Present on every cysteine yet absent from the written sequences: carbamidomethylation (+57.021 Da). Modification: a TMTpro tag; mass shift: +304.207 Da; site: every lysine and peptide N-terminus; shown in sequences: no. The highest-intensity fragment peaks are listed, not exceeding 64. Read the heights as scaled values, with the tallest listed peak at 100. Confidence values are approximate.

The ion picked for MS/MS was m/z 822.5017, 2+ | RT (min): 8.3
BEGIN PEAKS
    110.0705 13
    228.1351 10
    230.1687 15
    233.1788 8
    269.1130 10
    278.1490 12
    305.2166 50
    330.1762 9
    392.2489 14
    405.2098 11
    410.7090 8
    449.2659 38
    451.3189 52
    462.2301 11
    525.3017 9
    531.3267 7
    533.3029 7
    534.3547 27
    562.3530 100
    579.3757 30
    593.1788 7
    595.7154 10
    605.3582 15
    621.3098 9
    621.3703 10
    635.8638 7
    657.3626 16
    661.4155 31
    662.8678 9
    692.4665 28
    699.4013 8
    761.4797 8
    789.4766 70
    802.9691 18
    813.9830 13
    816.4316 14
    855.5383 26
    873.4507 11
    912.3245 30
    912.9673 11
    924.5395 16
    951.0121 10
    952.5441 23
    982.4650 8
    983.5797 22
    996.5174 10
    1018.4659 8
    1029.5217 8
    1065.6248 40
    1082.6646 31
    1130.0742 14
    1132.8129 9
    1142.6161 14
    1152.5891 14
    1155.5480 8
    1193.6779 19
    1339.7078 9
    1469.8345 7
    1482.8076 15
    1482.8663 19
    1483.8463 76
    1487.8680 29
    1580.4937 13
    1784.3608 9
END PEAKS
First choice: SGIVQYLQK
Confidence: 99%
Mods: only the fixed ones; Intensity explained: 54%; Cleavages seen: 8 of 8; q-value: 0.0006; Protein match: Endoplasmic reticulum aminopeptidase 1 (ERAP1, Q9NZ08); Protein's organism: Homo sapiens; Order not shown by the fragments: none
Peak annotations:
228.1351  int VQ
305.2166  cleaved tag
392.2489  b_1
405.2098  int QYL
449.2659  b_2
451.3189  y_1
534.3547  a_3
562.3530  b_3
579.3757  y_2
661.4155  b_4
692.4665  y_3
761.4797  a_5
789.4766  b_5
813.9830  parent-17(2+)
855.5383  y_4
924.5395  a_6
952.5441  b_6
983.5797  y_5
1065.6248  b_7
1082.6646  y_6
1193.6779  b_8

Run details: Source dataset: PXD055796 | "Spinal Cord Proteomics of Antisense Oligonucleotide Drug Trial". Taxonomy: Homo sapiens. The sample: run type: fraction series; material: spinal cord tissue; extract: high-pH reversed-phase peptide fraction; fraction: 24. Proteins were cut into peptides with trypsin. Measured on Orbitrap Astral (HCD).